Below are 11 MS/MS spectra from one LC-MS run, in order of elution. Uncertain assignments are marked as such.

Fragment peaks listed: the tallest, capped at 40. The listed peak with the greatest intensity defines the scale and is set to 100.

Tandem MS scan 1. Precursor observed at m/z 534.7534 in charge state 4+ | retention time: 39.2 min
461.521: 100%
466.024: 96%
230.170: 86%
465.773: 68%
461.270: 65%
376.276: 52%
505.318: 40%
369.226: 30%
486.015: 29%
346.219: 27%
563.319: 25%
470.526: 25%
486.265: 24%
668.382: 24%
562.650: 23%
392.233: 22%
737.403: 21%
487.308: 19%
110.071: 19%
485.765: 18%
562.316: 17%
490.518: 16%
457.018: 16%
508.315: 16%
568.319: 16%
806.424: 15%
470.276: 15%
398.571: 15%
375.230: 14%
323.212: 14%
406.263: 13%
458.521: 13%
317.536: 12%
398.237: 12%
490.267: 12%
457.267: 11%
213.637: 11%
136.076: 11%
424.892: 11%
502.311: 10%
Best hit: (tmt)-SHK(tmt)RS(ph)S(ph)S(ph)YEK(tmt)
P(correct): 35%
Other contenders: (tmt)-S(ph)HK(tmt)RSS(ph)S(ph)YEK(tmt) [30%]; (tmt)-S(ph)HK(tmt)RS(ph)SS(ph)YEK(tmt) [25%]; (tmt)-S(ph)HK(tmt)RS(ph)S(ph)SYEK(tmt) [5%]
The site of the modification is ambiguous.
Fragment matches, assuming the first: 230.170 (whole tag); 376.276 (y1); 505.318 (y2); 668.382 (y3); 737.403 (y4-98); 487.308 (y2-18); 110.071 (imm. H); 323.212 (b4^3); 406.263 (b3^2); 136.076 (imm. Y)

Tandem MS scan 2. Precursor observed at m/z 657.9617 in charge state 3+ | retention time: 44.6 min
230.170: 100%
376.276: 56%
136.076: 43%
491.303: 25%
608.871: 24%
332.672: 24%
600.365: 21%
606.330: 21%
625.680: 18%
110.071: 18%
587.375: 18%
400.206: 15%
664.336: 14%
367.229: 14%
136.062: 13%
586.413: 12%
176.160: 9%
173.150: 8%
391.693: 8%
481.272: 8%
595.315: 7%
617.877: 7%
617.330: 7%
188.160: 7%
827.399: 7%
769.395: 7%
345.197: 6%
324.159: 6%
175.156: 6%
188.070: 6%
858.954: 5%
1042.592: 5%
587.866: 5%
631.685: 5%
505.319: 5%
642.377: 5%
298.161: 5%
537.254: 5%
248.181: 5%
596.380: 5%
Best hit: (tmt)-HNNS(ph)YYNYN(deam)DK(tmt) with an M+1 precursor
P(correct): 70%
Other contenders: -
Fragment matches: 230.170 (whole tag); 376.276 (y1); 136.076 (imm. Y); 491.303 (y2); 332.672 (b4-98^2); 606.330 (y3); 110.071 (imm. H); 664.336 (b4-98); 367.229 (b1); 481.272 (b2); 595.315 (b3); 827.399 (b5-98); 769.395 (y4); 298.161 (b3^2)

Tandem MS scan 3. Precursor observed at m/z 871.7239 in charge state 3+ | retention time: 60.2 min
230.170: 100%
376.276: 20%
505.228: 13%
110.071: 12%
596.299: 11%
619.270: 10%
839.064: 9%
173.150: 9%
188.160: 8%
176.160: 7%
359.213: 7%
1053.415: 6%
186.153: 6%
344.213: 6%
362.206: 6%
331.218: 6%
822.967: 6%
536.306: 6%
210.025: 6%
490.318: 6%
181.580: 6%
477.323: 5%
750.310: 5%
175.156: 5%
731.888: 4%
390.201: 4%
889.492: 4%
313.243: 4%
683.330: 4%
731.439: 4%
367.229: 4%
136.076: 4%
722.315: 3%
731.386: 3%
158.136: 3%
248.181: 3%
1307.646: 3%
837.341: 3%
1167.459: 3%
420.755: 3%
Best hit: (tmt)-C(cam)DNMSTDNLS(ph)QMGSRETK(tmt) with an M+1 precursor
P(correct): 55%
Other contenders: (tmt)-C(cam)DNMSTDNLSQMGS(ph)RETK(tmt) with an M+1 precursor [40%]
The site of the modification is ambiguous.
Fragment matches, assuming the first: 230.170 (whole tag); 376.276 (y1); 505.228 (b2); 619.270 (b3); 1053.415 (b7); 362.206 (a1); 477.323 (y2); 750.310 (b4); 731.888 (y11-98^2 M+1); 390.201 (b1); 889.492 (y6-17); 722.315 (a4); 731.386 (y11-98^2); 837.341 (b5); 1167.459 (b8)

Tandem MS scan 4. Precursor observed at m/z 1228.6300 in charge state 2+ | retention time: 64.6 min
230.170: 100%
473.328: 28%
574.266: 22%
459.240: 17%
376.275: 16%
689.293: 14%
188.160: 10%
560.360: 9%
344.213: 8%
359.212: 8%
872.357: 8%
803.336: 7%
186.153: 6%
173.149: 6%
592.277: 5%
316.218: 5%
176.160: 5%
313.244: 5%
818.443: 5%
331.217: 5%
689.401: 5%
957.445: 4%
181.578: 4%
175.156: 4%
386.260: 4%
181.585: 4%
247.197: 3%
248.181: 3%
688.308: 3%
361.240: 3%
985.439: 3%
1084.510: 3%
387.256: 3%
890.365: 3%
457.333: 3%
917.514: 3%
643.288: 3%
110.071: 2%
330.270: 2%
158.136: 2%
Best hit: (tmt)-NDDN(deam)NS(ph)IVK(tmt)VEESPK(tmt)
P(correct): 70%
Other contenders: (tmt)-NDDNN(deam)S(ph)IVK(tmt)VEESPK(tmt) [20%]
Fragment matches, assuming the first: 230.170 (whole tag); 473.328 (y2); 574.266 (b3); 459.240 (b2); 376.275 (y1); 689.293 (b4); 560.360 (y3); 344.213 (b1); 872.357 (b6-98); 803.336 (b5); 316.218 (a1); 818.443 (y5); 689.401 (y4); 985.439 (b7-98); 1084.510 (b8-98); 457.333 (internal-VK(tmt)); 917.514 (y6)

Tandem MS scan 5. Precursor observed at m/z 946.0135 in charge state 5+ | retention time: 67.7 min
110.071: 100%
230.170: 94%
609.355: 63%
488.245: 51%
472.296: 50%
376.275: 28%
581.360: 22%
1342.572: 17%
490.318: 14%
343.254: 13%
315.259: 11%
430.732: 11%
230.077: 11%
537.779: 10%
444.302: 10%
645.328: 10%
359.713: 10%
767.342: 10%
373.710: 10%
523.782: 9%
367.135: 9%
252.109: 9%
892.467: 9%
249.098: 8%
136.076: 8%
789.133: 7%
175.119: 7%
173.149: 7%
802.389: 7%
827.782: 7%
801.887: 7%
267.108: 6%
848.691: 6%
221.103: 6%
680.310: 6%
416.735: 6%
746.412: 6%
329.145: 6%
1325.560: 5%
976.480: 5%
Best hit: (tmt)-IEHHNDVVDQGEHVQHEETS(ph)DK(tmt)NS(ph)PSNNYSNYNNR with an M+1 precursor
P(correct): 50%
Other contenders: (tmt)-IEHHNDVVDQGEHVQHEET(ph)SDK(tmt)NS(ph)PSNNYSNYNNR with an M+1 precursor [30%]; (tmt)-IEHHNDVVDQGEHVQHEET(ph)S(ph)DK(tmt)NSPSNNYSNYNNR with an M+1 precursor [10%]
The site of the modification is ambiguous.
Fragment matches, assuming the first: 110.071 (imm. H); 230.170 (whole tag); 609.355 (b3); 488.245 (b6^2); 472.296 (b2); 581.360 (a3); 1342.572 (y11); 343.254 (b1); 315.259 (a1); 430.732 (b5^2); 230.077 (internal-ND); 537.779 (b7^2); 444.302 (a2); 767.342 (y6); 373.710 (b4^2); 367.135 (internal-HND); 252.109 (internal-HN); 249.098 (internal-EH-18); 136.076 (imm. Y); 175.119 (y1); 802.389 (b12^2 M+1); 801.887 (b12^2); 267.108 (internal-EH); 680.310 (y5); 746.412 (b4); 329.145 (internal-NDV); 1325.560 (y11-17)

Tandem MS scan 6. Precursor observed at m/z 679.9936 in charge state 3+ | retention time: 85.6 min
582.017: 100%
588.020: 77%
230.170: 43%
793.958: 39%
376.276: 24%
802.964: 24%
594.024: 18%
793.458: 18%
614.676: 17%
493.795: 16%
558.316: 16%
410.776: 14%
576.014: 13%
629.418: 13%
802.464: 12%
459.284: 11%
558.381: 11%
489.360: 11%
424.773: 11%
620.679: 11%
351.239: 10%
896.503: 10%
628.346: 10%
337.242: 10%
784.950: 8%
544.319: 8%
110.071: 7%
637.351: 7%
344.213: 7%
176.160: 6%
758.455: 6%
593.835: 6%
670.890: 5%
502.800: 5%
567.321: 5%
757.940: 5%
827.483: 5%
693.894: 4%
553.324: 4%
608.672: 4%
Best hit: (tmt)-NK(tmt)FS(ph)S(ph)EAS(ph)IK(tmt)
P(correct): 98%
Other contenders: -
Bonds covered: 5 of 9
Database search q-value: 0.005
Order not fixed by the main ion series: S4-S8
Fragment matches: 230.170 (whole tag); 376.276 (y1); 629.418 (y4-98); 459.284 (b4-98^2); 558.381 (y3-98); 489.360 (y2); 424.773 (b3^2); 351.239 (b2^2); 344.213 (b1); 758.455 (y5-98)

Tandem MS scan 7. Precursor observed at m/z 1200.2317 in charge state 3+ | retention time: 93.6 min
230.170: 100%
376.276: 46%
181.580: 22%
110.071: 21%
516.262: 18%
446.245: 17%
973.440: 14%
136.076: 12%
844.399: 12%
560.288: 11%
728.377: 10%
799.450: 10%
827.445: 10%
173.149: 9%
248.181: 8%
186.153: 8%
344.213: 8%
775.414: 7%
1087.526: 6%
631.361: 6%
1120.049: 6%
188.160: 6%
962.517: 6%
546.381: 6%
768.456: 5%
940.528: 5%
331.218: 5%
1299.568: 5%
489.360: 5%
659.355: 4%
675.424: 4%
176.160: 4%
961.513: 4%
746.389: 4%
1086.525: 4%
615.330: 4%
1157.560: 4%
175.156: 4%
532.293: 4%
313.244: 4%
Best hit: (tmt)-NGDVNDEIATT(ph)TSSNHVNMVLN(deam)GNDEGIK(tmt) with an M+1 precursor
P(correct): 60%
Other contenders: (tmt)-NGDVNDEIATT(ph)TSSN(deam)HVNMVLNGNDEGIK(tmt) with an M+1 precursor [10%]; (tmt)-NGDVNDEIATT(ph)TSSNHVN(deam)MVLNGNDEGIK(tmt) with an M+1 precursor [10%]
Fragment matches, assuming the first: 230.170 (whole tag); 376.276 (y1); 110.071 (imm. H); 516.262 (b3); 973.440 (b7); 844.399 (b6); 344.213 (b1); 1087.526 (b8 M+1); 962.517 (y7 M+1); 546.381 (y3); 489.360 (y2); 675.424 (y4); 961.513 (y7); 1086.525 (b8); 615.330 (b4); 1157.560 (b9)

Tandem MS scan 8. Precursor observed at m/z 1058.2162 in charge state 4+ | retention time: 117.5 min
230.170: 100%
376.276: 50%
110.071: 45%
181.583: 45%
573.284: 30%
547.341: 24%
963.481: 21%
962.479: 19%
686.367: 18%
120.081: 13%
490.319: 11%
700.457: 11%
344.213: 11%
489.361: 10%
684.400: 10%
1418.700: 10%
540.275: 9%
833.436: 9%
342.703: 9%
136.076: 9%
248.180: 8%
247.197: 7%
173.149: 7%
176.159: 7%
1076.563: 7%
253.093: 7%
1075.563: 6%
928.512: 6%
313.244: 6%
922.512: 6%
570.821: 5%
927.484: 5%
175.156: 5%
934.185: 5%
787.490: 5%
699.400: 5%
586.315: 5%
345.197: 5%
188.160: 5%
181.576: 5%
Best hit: (tmt)-NNDIFEILDDHFDEDS(ph)DRPEDM(ox)NSINEHGNK(tmt) with an M+1 precursor
P(correct): 55%
Other contenders: (tmt)-NNDIFEILDDHFDEDSDRPEDM(ox)NS(ph)INEHGNK(tmt) with an M+1 precursor [35%]
The site of the modification is ambiguous.
Fragment matches, assuming the first: 230.170 (whole tag); 376.276 (y1); 110.071 (imm. H); 573.284 (b3); 547.341 (y3); 963.481 (b6 M+1); 962.479 (b6); 686.367 (b4); 120.081 (imm. F); 490.319 (y2); 344.213 (b1); 684.400 (y4); 1418.700 (b10); 833.436 (b5); 342.703 (y4^2); 1076.563 (b7 M+1); 253.093 (internal-DH); 1075.563 (b7); 927.484 (y6)

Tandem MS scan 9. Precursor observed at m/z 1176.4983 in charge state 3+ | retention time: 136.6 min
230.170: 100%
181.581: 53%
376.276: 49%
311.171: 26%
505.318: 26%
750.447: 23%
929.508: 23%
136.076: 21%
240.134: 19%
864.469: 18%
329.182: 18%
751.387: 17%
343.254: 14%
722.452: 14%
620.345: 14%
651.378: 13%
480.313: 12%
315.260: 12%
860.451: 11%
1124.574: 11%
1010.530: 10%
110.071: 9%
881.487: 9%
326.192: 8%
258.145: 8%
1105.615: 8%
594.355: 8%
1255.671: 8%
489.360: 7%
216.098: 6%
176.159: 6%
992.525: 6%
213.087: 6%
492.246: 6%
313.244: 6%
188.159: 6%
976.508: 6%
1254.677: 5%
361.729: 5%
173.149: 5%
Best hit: (tmt)-LHNGVMENS(ph)T(ph)MNDDDNNMLQLMDEK(tmt) with an M+1 precursor
P(correct): 95%
Other contenders: -
Bonds covered: 15 of 24
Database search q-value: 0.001
Order not fixed by the main ion series: S9-M18
Fragment matches: 230.170 (whole tag); 376.276 (y1); 505.318 (y2); 750.447 (b5); 864.469 (y5); 751.387 (y4); 343.254 (b1); 722.452 (a5); 620.345 (y3); 651.378 (b4); 480.313 (b2); 315.260 (a1); 1124.574 (b8); 1010.530 (b7); 110.071 (imm. H); 881.487 (b6); 326.192 (b4^2); 1105.615 (y7); 594.355 (b3); 992.525 (y6)

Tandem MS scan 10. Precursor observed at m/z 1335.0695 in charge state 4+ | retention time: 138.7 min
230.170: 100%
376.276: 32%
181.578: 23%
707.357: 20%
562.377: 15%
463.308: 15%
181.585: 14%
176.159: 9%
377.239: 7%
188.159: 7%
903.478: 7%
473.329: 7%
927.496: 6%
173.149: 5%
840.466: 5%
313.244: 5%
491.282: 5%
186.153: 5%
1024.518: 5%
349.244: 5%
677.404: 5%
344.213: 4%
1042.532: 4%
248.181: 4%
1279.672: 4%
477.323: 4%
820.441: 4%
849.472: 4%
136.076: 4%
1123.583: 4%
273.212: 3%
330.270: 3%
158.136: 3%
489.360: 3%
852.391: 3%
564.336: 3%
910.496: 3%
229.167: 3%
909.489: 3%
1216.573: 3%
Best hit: (tmt)-FNTDLT(ph)ES(ph)DM(ox)DEVDEDEK(tmt)DEK(tmt)TIS(ph)DDGVVDS(ph)YDVSK(tmt)
P(correct): 30%
Other contenders: (tmt)-FNTDLT(ph)ES(ph)DM(ox)DEVDEDEK(tmt)DEK(tmt)T(ph)ISDDGVVDS(ph)YDVSK(tmt) [20%]; (tmt)-FNTDLT(ph)ESDM(ox)DEVDEDEK(tmt)DEK(tmt)T(ph)IS(ph)DDGVVDS(ph)YDVSK(tmt) [15%]; (tmt)-FNTDLT(ph)ES(ph)DM(ox)DEVDEDEK(tmt)DEK(tmt)T(ph)IS(ph)DDGVVDSYDVSK(tmt) [10%]
The site of the modification is ambiguous.
Fragment matches, assuming the first: 230.170 (whole tag); 376.276 (y1); 707.357 (b4); 562.377 (y3); 463.308 (y2); 377.239 (b1); 903.478 (b6-98); 840.466 (y5); 491.282 (b2); 1024.518 (y7-98); 349.244 (a1); 677.404 (y4); 1279.672 (y10-98); 820.441 (b5); 136.076 (imm. Y); 1123.583 (y8-98); 564.336 (a3); 910.496 (y6-98 M+1); 909.489 (y6-98)

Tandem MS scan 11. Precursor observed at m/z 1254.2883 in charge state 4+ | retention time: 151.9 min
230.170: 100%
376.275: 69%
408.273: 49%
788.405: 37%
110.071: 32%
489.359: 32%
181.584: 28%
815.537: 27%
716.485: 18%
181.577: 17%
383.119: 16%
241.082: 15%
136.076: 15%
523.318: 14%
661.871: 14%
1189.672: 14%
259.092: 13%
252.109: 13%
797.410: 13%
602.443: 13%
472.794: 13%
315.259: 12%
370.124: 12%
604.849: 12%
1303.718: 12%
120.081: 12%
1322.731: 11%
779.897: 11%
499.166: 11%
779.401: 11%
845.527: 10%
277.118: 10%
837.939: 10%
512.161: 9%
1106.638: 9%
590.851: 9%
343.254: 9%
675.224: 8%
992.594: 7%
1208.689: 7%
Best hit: (tmt)-IK(tmt)DETYNSS(ph)DVC(cam)S(ph)EDEY(ph)FEEEELHNM(ox)NFENLLK(tmt)
P(correct): 35%
Other contenders: (tmt)-IK(tmt)DETYNS(ph)SDVC(cam)S(ph)EDEY(ph)FEEEELHNM(ox)NFENLLK(tmt) [25%]; (tmt)-IK(tmt)DETYNS(ph)S(ph)DVC(cam)S(ph)EDEYFEEEELHNM(ox)NFENLLK(tmt) [5%]
The site of the modification is ambiguous.
Fragment matches, assuming the first: 230.170 (whole tag); 376.275 (y1); 408.273 (b3^2); 110.071 (imm. H); 489.359 (y2); 815.537 (b3); 716.485 (y4); 241.082 (internal-EE-18); 136.076 (imm. Y); 523.318 (b5^2); 661.871 (b7^2); 1189.672 (y8-64); 259.092 (internal-EE); 252.109 (internal-HN); 797.410 (b10-98^2); 602.443 (y3); 472.794 (b4^2); 315.259 (a1); 604.849 (b6^2); 1303.718 (y9-64); 120.081 (imm. F); 1322.731 (b7); 845.527 (y5); 277.118 (internal-FE); 1106.638 (y7); 343.254 (b1); 992.594 (y6); 1208.689 (b6)

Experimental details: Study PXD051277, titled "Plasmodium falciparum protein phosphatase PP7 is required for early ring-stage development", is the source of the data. The biological source of the sample is Plasmodium falciparum 3D7. Protease used: trypsin. Fragment spectra were generated by HCD and measured on Orbitrap Eclipse.